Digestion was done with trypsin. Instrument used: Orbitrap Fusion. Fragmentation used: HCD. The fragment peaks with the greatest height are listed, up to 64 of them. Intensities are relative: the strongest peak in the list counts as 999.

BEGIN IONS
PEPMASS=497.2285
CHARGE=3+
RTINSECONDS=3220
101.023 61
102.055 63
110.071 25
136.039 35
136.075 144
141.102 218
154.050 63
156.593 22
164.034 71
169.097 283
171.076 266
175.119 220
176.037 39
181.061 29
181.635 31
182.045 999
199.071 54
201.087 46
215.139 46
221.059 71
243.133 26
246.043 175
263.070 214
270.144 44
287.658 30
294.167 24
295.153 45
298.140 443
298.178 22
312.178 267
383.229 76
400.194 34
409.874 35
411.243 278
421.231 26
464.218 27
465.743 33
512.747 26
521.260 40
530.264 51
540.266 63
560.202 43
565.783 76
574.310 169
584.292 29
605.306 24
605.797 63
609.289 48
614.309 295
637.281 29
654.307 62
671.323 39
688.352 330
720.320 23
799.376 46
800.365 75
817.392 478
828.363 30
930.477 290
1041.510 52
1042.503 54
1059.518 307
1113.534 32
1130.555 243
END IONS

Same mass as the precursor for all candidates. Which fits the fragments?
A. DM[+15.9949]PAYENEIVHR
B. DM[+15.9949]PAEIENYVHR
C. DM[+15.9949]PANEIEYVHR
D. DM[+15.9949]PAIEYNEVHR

Choice B, DM[+15.9949]PAEIENYVHR. In terms of matched b and y ions, the counts are 10 for A, 17 for B, 12 for C and 11 for D.

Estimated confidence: 99%
Ions assigned: 102.055 [immonium E], 110.071 [immonium H], 136.075 [immonium Y], 141.102 [internal PA-CO], 156.593 [y2++], 169.097 [internal PA], 175.119 [y1], 199.071 [b2-CH4SO], 201.087 [internal AE], 215.139 [internal EI-CO], 243.133 [internal EI], 263.070 [b2], 287.658 [y4++], 294.167 [y2-H2O], 295.153 [y2-NH3], 298.140 [internal PAE], 312.178 [y2], 400.194 [y6-H2O++], 409.874 [y10+++], 411.243 [y3], 465.743 [y7++], 521.260 [y8-H2O++], 530.264 [y8++], 540.266 [internal PAEIE], 560.202 [b5], 565.783 [y9++], 574.310 [y4], 605.306 [y10-H2O++], 605.797 [y10-NH3++], 609.289 [b6-CH4SO], 614.309 [y10++], 654.307 [internal PAEIEN], 671.323 [y5-NH3], 688.352 [y5], 799.376 [y6-H2O], 800.365 [y6-NH3], 817.392 [y6], 930.477 [y7], 1041.510 [y8-H2O], 1042.503 [y8-NH3], 1059.518 [y8], 1113.534 [y9-NH3], 1130.555 [y9]